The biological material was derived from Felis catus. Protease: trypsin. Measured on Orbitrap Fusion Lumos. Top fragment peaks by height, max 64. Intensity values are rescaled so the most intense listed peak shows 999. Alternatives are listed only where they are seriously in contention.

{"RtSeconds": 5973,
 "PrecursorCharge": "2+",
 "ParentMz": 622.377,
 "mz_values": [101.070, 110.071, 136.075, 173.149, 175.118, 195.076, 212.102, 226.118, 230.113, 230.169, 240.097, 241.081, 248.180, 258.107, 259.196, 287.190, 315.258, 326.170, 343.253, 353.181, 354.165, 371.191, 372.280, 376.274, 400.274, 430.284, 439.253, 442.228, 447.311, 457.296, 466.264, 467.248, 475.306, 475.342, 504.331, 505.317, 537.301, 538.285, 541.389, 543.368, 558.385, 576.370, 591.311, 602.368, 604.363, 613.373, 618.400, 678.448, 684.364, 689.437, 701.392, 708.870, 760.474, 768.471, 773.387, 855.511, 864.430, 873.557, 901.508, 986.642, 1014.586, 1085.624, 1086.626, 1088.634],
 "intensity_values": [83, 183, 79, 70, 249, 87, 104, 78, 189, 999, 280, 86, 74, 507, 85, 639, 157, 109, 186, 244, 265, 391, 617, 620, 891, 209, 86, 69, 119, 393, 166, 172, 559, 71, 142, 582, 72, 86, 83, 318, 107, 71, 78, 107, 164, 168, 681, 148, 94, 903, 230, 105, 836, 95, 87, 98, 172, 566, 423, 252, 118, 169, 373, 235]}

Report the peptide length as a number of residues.
9 amino acid residues.

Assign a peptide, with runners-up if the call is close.
QEILAALEK(+229.16) [0.99]

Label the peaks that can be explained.
intact tag 230.17 | y4 689.44 | y5 760.47 | y3 618.40 | y1 376.27 | y2 505.32 | y6 873.56 | b2 258.11 | b3 371.19 | b2-H2O 240.10 | b3-NH3 354.17 | y7 986.64 | b3-H2O 353.18 | a2 230.11 | b4-NH3 467.25 | precursor-H2O++ 613.37 | b4-H2O 466.26 | b2-NH3 241.08 | b5-NH3 538.29 | a1 101.07 | b5-H2O 537.30

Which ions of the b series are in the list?
b2 and b3.

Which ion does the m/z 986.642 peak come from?
m/z 986.642 is due to y7, that is, the last 7 residues (ILAALEK), charge 1+.

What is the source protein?
Prosaposin (PSAP, A0ABI7YHN0), residues 477 to 485.

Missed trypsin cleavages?
It has none.